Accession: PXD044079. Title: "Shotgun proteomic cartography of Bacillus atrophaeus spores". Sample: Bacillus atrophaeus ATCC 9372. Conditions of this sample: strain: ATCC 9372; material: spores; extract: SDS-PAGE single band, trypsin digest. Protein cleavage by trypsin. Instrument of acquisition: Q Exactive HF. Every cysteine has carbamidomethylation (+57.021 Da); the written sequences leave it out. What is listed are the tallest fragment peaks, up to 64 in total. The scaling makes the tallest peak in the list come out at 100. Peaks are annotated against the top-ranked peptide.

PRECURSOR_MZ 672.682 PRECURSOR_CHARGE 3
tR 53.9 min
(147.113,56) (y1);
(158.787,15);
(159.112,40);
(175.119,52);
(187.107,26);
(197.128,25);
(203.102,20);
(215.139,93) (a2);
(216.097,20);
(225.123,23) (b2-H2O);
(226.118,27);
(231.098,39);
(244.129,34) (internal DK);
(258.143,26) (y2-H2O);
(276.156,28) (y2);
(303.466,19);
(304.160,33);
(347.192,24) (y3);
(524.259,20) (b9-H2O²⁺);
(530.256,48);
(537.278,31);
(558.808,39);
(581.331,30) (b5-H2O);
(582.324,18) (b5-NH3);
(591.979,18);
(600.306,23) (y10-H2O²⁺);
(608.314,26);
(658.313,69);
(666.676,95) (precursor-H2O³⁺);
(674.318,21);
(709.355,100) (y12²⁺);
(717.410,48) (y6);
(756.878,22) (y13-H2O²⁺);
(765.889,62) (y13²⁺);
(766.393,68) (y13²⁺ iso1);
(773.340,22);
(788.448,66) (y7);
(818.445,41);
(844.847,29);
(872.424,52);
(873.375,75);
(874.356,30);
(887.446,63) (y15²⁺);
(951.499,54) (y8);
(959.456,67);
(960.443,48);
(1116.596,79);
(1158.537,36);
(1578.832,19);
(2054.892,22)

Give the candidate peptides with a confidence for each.
EIDKLAEEHYAKLEAEK, probability 0.99

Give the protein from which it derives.
4-hydroxy-3-methylbut-2-en-1-yl diphosphate synthase (flavodoxin) (ispG, A0ABM5LZ20), residues 349 to 365.

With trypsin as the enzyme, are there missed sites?
2 (after K4 and K12).